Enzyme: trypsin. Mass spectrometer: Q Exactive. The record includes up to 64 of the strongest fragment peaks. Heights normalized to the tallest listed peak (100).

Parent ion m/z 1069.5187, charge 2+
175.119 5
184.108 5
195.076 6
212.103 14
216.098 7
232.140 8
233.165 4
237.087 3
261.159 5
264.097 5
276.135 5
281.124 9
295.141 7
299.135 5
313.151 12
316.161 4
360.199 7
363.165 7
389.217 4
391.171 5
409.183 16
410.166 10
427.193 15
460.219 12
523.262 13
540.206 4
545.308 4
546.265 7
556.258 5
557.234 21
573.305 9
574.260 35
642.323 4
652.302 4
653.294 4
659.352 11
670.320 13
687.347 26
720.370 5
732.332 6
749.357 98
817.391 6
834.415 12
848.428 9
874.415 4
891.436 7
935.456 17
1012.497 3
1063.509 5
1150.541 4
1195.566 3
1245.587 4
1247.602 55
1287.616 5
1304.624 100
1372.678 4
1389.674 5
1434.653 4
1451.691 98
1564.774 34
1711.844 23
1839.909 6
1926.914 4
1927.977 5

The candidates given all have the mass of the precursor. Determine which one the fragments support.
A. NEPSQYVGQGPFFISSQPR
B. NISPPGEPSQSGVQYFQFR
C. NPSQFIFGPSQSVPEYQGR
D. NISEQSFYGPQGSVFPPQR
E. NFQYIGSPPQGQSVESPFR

(C)

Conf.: near certain
Assigned peaks: 175.12 = y1 | 232.14 = y2 | 360.20 = y3 | 523.26 = y4 | 652.30 = y5 | 749.36 = y6 | 848.43 = y7 | 935.46 = y8 | 1063.51 = y9 | 1150.54 = y10 | 1247.60 = y11 | 1304.62 = y12 | 1451.69 = y13 | 1564.77 = y14 | 1711.84 = y15 | 1839.91 = y16 | 1012.50 = y18^2 | 212.10 = b2 | 299.14 = b3 | 427.19 = b4 | 574.26 = b5 | 687.35 = b6 | 834.42 = b7 | 891.44 = b8 | 1389.67 = b13 | 732.33 = y6-NH3 | 1434.65 = y13-NH3 | 195.08 = b2-NH3 | 281.12 = b3-H2O | 409.18 = b4-H2O | 410.17 = b4-NH3 | 557.23 = b5-NH3 | 670.32 = b6-NH3 | 817.39 = b7-NH3 | 874.42 = b8-NH3 | 184.11 = a2 | 546.27 = a5 | 659.35 = a6 | 216.10 = internal SQ | 233.17 = internal FI-CO | 261.16 = internal FI | 276.14 = internal QF | 295.14 = internal PSQ-H2O | 313.15 = internal PSQ | 363.17 = internal SQF | 389.22 = internal QFI | 460.22 = internal PSQF | 573.31 = internal PSQFI | 720.37 = internal PSQFIF